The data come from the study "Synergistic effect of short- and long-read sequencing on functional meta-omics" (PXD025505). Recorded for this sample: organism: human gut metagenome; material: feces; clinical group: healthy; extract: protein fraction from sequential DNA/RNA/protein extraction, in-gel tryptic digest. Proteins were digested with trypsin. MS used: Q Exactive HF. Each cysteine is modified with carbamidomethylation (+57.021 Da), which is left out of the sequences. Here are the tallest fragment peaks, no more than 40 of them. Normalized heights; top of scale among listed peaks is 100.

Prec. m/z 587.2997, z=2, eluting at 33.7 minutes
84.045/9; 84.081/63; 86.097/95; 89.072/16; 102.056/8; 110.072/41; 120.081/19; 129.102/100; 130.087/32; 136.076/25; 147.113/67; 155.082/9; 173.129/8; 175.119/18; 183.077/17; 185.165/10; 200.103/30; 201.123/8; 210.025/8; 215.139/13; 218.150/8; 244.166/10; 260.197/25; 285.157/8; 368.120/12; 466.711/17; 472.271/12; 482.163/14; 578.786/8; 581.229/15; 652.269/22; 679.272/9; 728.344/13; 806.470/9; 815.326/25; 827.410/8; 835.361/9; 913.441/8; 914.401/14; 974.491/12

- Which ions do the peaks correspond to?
  147.11 y1, 260.20 y2, 806.47 y7, 472.27 y8^2+, 368.12 b3, 482.16 b4, 581.23 b5, 652.27 b6, 815.33 b7, 914.40 b8, 129.10 y1-H2O, 130.09 y1-NH3, 578.79 parent-NH3^2+, 285.16 internal-NVA, 84.08 imm. K-NH3, 86.10 imm. L/I, 110.07 imm. H, 136.08 imm. Y

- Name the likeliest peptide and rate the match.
  DDHNVAYVIK
Estimated confidence: very strong, 99%

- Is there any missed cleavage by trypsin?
  No missed cleavages.

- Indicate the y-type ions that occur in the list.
  y1, y2, y7 and y8.